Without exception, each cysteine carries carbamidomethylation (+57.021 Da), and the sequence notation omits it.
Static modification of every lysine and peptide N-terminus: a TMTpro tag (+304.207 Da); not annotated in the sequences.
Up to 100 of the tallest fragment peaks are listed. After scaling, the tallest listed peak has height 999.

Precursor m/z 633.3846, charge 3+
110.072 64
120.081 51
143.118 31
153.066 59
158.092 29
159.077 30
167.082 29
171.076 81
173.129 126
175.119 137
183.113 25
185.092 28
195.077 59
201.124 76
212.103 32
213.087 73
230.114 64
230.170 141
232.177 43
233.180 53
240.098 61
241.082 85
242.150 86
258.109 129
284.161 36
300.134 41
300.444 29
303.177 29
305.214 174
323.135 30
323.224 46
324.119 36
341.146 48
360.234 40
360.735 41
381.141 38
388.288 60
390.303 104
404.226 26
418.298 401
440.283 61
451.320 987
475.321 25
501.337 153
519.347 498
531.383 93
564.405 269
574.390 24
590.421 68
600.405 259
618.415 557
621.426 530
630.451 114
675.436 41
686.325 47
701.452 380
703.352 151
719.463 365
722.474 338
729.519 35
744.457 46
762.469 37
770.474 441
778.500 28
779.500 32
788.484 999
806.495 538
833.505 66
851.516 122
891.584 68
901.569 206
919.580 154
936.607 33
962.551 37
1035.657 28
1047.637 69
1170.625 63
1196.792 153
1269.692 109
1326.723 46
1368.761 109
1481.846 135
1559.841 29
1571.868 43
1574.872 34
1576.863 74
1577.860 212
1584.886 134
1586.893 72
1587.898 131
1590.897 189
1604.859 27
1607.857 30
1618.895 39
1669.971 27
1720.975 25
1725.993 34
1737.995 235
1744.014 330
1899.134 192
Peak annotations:
451.320	y1 +K
564.405	y2 +L
621.426	y3 +G
722.474	y4 +T
851.516	y5 +E
418.298	b1 +L
519.347	b2 +T
618.415	b3 +V
719.463	b4 +T
806.495	b5 +S
919.580	b6 +L
1047.637	b7 +Q
833.505	y5-H2O
962.551	y6-NH3
501.337	b2-H2O
600.405	b3-H2O
701.452	b4-H2O
788.484	b5-H2O
901.569	b6-H2O
390.303	a1
590.421	a3
778.500	a5
891.584	a6
159.077	int. TG
173.129	int. TV-CO
183.113	int. TV-H2O
201.124	int. TV
230.114	int. QE-CO
240.098	int. QE-H2O
242.150	int. LQ
258.109	int. QE
305.214	intact tag
Proposed peptide: LTVTSLQETGLK
Conf.: 99%
PTMs: only the fixed ones
Monoisotopic mass: 1897.1381 Da
Share of listed intensity explained: 61%
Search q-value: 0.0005
Organism: Homo sapiens
Measured neutral mass: 1897.132 Da

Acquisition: Source organism: Homo sapiens. The study seeks molecular signatures of myocardial recovery (reverse remodeling) after left ventricular assist device support in heart failure. Paired pre- and post-LVAD myocardial samples from responders and non-responders, plus non-failing control hearts, were profiled by RNA-seq and TMT proteomics and phosphoproteomics, with follow-up in rodent cardiomyocytes and engineered heart tissues. Protease: trypsin. Measured on Q Exactive HF-X. Fragment m/z values are singly charged equivalents where a charge could be assigned, and as recorded otherwise.